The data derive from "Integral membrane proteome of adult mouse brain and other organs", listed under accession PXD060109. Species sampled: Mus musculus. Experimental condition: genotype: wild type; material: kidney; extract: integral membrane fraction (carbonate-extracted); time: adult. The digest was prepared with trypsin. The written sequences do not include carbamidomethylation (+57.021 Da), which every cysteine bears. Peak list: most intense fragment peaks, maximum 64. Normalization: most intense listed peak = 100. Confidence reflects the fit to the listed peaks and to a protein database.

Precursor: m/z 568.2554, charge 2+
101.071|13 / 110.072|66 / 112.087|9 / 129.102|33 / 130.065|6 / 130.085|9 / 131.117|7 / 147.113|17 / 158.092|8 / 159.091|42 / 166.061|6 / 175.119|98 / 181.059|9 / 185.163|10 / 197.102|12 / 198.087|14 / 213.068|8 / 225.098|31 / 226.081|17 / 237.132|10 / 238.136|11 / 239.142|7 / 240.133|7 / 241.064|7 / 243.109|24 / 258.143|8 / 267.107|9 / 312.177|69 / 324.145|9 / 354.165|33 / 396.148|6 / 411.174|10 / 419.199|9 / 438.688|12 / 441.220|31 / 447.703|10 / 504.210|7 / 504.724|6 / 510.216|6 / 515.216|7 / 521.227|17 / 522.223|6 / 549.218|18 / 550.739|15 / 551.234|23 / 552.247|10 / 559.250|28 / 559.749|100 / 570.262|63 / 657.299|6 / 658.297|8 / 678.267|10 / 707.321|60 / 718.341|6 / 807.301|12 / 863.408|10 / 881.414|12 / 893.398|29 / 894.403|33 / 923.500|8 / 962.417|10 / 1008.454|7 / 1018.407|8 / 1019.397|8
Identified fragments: y1+ +R = 175.119 | y2+ +H = 312.177 | y3+ +E = 441.220 | y4+ +E = 570.262 | y5+ +H = 707.321 | y5++ = 354.165 | y6+ +W = 893.398 | b2+ +QN = 243.109 | y1-NH3+ = 158.092 | y4-H2O+ = 552.247 | y6-NH3++ = 438.688 | b2-H2O+ = 225.098 | b2-NH3+ = 226.081 | b3-H2O+ = 411.174 | b4-NH3+ = 549.218 | b5-NH3+ = 678.267 | b6-NH3+ = 807.301 | a1+ = 101.071 | prec-H2O++ = 559.250 | int. HE = 267.107 | int. WH = 324.145 | int. HEE = 396.148 | immonium H = 110.072 | immonium R-NH3 = 112.087 | immonium W = 159.091 | y6+ iso1 = 894.403
Peptide candidates: {"QNWHEEHR": 0.99}
Molecular formula: C48H66N18O15; Calculated mass: 1134.4955 Da; Precursor mass error: +0.7 ppm; Intensity explained: 61%; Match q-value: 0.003; Protein match: Radixin (Rdx, P26043); Precursor neutral mass: 1134.496 Da; Peptide ends: one end was not made by the enzyme